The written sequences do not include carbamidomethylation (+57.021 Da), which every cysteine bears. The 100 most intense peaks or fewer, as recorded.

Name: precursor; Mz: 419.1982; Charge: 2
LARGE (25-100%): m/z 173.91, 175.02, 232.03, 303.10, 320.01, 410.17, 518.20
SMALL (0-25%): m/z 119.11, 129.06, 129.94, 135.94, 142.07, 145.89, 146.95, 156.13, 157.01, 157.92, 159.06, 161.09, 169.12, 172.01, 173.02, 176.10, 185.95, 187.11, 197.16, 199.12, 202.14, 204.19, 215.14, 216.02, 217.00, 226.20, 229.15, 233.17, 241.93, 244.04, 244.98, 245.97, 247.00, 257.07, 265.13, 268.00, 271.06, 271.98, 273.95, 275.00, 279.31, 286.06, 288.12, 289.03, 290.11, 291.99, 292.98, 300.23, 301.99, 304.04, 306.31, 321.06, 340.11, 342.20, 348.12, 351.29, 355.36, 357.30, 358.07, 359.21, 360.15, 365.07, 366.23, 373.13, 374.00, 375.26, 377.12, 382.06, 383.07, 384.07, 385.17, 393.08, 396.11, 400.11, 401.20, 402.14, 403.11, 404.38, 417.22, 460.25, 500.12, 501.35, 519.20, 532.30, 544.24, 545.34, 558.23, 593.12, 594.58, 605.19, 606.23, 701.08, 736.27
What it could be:
#1 MTSSAGQR (strong)
Explained intensity: 50% | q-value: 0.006 | From protein: Pyruvate formate-lyase 2-activating enzyme (pflC, P32675) | Residues: 1-8 | Precursor neutral mass: 836.382 Da | Residues the ladder does not order: M1-T2, S4-A5
Fragment matches: 157.01 is y1-H2O, 157.92 is y1-NH3, 175.02 is y1, 215.14 is b2-H2O, 286.06 is y2-NH3, 291.99 is a3, 301.99 is b3-H2O, 303.10 is y2, 320.01 is b3, 360.15 is y3, 410.17 is precursor-H2O²⁺, 518.20 is y5, 519.20 is y5 M+1, 605.19 is y6

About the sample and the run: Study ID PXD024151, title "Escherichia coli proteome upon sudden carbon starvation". The sample analysed here came from Escherichia coli. Recorded for this sample: material: cells. Proteolysis: trypsin. The mass spectrometer used was LTQ Orbitrap Elite, with CID as the fragmentation method. The fragment scans are low resolution (about ±0.5 m/z).